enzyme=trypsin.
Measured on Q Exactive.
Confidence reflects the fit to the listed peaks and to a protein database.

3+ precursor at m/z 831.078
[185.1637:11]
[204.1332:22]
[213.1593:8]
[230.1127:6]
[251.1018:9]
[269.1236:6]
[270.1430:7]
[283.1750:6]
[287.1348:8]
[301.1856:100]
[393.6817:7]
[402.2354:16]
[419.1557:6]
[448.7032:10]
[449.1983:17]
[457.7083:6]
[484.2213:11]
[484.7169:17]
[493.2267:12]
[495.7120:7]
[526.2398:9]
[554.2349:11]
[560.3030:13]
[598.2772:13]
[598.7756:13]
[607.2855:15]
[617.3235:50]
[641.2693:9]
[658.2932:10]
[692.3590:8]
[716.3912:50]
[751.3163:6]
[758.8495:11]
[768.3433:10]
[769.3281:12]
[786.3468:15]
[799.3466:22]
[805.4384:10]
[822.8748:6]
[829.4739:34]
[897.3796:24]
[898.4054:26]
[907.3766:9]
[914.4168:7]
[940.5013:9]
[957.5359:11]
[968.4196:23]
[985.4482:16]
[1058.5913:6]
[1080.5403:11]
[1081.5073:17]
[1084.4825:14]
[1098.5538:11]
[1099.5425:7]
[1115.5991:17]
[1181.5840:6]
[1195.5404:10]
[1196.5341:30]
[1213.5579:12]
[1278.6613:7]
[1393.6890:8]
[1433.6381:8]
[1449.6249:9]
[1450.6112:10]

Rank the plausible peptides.
QGTFHSQQALDYGTQLVGGTTPGK, probability 99%

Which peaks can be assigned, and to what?
internal LV-28: 185.16
y2: 204.13
internal LV: 213.16
internal TQ: 230.11
b3-18: 269.12
y3-18: 283.18
b3: 287.13
y3: 301.19
b7^2+: 393.68
y4: 402.24
b8-18^2+: 448.70
b8-17^2+: 449.20
b8^2+: 457.71
b9-18^2+: 484.22
b9-17^2+: 484.72
b9^2+: 493.23
b5-17: 554.23
y6: 560.30
b11-18^2+: 598.28
b11-17^2+: 598.78
b11^2+: 607.29
y7: 617.32
b6-17: 641.27
b6: 658.29
y8: 716.39
b14-18^2+: 758.85
b7-18: 768.34
b7-17: 769.33
b7: 786.35
b15-18^2+: 822.87
y9: 829.47
b8-17: 897.38
b8: 914.42
y10-17: 940.50
y10: 957.54
b9-17: 968.42
b9: 985.45
y11: 1058.59
b10-17: 1081.51
y12: 1115.60
b11-18: 1195.54
b11-17: 1196.53
b11: 1213.56
y13: 1278.66
y14: 1393.69
b13: 1433.64

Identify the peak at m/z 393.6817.
m/z 393.6817: b7^2+, the first 7 residues (QGTFHSQ), charge 2+.

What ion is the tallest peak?
The ion observed at m/z 301.1856 is y3. It represents the last 3 residues (PGK), charge 1+.